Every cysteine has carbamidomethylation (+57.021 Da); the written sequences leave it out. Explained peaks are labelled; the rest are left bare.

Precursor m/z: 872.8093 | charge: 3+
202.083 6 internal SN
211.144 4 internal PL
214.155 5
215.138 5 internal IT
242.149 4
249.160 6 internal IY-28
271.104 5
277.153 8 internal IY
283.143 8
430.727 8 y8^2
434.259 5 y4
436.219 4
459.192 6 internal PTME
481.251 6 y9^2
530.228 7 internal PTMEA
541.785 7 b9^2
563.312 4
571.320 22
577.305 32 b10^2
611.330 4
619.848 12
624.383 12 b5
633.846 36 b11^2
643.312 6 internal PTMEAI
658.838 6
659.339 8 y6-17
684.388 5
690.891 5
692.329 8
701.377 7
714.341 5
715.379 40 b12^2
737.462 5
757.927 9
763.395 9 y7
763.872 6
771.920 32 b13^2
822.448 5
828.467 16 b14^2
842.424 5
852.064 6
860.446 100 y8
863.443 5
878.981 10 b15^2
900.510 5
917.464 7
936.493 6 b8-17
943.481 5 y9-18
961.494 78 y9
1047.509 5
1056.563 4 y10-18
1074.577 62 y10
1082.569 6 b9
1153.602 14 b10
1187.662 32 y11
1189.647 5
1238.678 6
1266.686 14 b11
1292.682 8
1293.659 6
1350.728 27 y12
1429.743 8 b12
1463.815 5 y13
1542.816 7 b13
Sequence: KREPLPTMEAIYLITPSNQSVTK
Certainty: highly likely
Formula: C116H194N30O36S; Calculated monoisotopic mass: 2615.3993 Da; Precursor mass error: +2.6 ppm; Matched intensity: 77%; Backbone bonds with an ion: 10 of 22; Protein match: Protein ROP (100119538, A0A7M7LJ98); Residues: 64-86; Species: Nasonia vitripennis

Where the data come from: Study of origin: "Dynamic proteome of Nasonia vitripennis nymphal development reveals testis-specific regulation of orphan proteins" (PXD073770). Material from Nasonia vitripennis was analysed. Proteins were digested with trypsin. Instrument for these spectra: Q Exactive HF.